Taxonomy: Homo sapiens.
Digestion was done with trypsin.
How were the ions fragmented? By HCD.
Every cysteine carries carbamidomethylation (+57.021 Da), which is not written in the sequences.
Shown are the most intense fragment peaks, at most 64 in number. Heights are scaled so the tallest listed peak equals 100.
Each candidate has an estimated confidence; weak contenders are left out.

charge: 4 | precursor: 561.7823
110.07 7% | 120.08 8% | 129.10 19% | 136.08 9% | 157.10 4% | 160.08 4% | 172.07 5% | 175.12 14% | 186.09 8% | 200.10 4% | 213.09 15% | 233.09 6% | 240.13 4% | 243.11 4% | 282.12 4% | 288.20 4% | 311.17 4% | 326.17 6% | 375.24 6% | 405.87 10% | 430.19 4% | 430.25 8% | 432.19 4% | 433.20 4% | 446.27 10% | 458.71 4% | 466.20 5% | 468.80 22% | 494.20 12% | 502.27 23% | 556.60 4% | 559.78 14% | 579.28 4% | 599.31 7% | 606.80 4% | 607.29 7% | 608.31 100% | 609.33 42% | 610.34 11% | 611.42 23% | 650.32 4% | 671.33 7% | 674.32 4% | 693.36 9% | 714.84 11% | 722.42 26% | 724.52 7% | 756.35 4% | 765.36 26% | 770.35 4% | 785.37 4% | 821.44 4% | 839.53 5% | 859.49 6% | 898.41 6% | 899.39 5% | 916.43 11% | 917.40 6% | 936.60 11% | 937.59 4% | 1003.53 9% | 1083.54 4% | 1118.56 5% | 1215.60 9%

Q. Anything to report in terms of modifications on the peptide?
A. The answer is no.

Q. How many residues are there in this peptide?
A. 21 residues long.

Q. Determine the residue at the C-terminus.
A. Arginine, symbol R.

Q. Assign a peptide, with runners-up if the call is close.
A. MTAQELANGIPDSGHLYASIR [99%]

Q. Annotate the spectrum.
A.
110.07: imm H
136.08: imm Y
172.07: internal-NG
175.12: y1
186.09: internal-AN
200.10: internal-AQ
213.09: internal-PD
233.09: b2
243.11: internal-ANG
282.12: internal-SGH
288.20: y2
326.17: internal-IPD
375.24: y3
405.87: y11³⁺
430.19: internal-TAQE
430.25: y7²⁺
432.19: b4
446.27: y4
494.20: internal-PDSGH
502.27: y9²⁺
559.78: y10²⁺
599.31: y11-H2O²⁺
607.29: internal-PDSGHL
608.31: y11²⁺
609.33: y5
674.32: b6
693.36: y13²⁺
722.42: y6
859.49: y7
898.41: b9-H2O
899.39: b9-NH3
916.43: b9
1003.53: y9
1118.56: y10
1215.60: y11

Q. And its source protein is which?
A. Presequence protease, mitochondrial (PITRM1, Q5JRX3), residues 705 to 725.

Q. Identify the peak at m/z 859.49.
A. The ion at m/z 859.49 is y7, corresponding to the last 7 residues (HLYASIR), charge 1+.

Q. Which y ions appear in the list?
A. y1, y2, y3, y4, y5, y6, y7, y9, y10, y11 and y13.

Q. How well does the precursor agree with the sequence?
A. Calculated m/z 561.7824 implies an error of -0.2 ppm.